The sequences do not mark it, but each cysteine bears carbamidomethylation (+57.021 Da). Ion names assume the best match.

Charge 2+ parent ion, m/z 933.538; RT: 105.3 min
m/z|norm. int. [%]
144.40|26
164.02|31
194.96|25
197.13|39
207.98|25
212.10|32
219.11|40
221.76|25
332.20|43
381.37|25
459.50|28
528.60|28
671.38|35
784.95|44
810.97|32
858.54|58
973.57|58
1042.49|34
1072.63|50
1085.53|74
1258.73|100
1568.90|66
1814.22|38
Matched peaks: b(2)+ at 197.13; internal PN at 212.10; y(14)++ at 784.95; y(7)+ at 858.54; y(8)+ at 973.57; y(9)+ at 1072.63; y(11)+ at 1258.73; y(14)+ at 1568.90
Call: VPTPNVSVVDLTVRLEK - strong, 90%
Mods: none
Calculated mass: 1865.0622 Da
Intensity explained: 47%
Bond coverage: 6 of 16
Protein: Glyceraldehyde-3-phosphate dehydrogenase (GAPDH, A0A671X8D7)
Position in protein: 288-304
Species: Sparus aurata
Neutral mass: 1865.061 Da
Residues whose order the peaks leave open: V1-P2, P4-V6, S7-V8, L11-K17

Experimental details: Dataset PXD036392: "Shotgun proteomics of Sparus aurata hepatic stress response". Sample from Sparus aurata. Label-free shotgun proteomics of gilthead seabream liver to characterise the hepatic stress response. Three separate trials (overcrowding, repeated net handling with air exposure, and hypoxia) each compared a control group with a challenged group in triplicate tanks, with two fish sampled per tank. Recorded for this sample: material: liver; trial: net handling; time: 45 days. The sample was digested using trypsin. Spectra from Q Exactive.